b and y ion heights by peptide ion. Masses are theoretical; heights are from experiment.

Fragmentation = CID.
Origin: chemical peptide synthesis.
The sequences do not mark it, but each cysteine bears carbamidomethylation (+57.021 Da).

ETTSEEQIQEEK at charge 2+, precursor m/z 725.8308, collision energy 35
  mz 276.155 abund 133 = y2
  mz 405.198 abund 333 = y3
  mz 516.746 abund 133 = y8²⁺
  mz 533.257 abund 866 = y4
  mz 610.786 abund 333 = y10²⁺
  mz 646.341 abund 466 = y5
  mz 661.310 abund 999 = y11²⁺
  mz 677.262 abund 333 = b6
  mz 774.399 abund 400 = y6
  mz 805.321 abund 133 = b7
  mz 903.442 abund 866 = y7
  mz 918.405 abund 266 = b8
  mz 1032.484 abund 266 = y8
  mz 1046.464 abund 133 = b9
  mz 1119.516 abund 200 = y9
  mz 1175.506 abund 67 = b10
  mz 1220.564 abund 133 = y10
  mz 1304.549 abund 133 = b11

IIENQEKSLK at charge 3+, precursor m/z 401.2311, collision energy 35
  mz 130.602 abund 30 = y2²⁺
  mz 147.113 abund 60 = y1
  mz 227.175 abund 250 = b2
  mz 260.197 abund 50 = y2
  mz 347.229 abund 180 = y3
  mz 356.218 abund 80 = b3
  mz 423.738 abund 70 = y7²⁺
  mz 428.232 abund 30 = b7²⁺
  mz 470.261 abund 120 = b4
  mz 471.748 abund 80 = b8²⁺
  mz 475.324 abund 30 = y4
  mz 488.259 abund 709 = y8²⁺
  mz 528.290 abund 50 = b9²⁺
  mz 544.801 abund 999 = y9²⁺
  mz 846.468 abund 30 = y7

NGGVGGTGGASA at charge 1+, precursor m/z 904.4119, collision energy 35
  mz 463.215 abund 230 = y6
  mz 520.236 abund 307 = y7
  mz 543.252 abund 77 = b7
  mz 577.258 abund 999 = y8
  mz 600.274 abund 38 = b8
  mz 657.295 abund 77 = b9
  mz 676.326 abund 230 = y9
  mz 728.332 abund 461 = b10
  mz 733.348 abund 230 = y10
  mz 790.369 abund 423 = y11
  mz 815.364 abund 730 = b11

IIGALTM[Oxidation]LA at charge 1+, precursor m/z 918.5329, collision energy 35
  mz 350.174 abund 10 = y3
  mz 355.234 abund 30 = b4
  mz 451.222 abund 110 = y4
  mz 468.318 abund 10 = b5
  mz 564.306 abund 60 = y5
  mz 569.366 abund 50 = b6
  mz 635.343 abund 30 = y6
  mz 692.365 abund 230 = y7
  mz 716.401 abund 519 = b7
  mz 805.449 abund 70 = y8
  mz 829.485 abund 999 = b8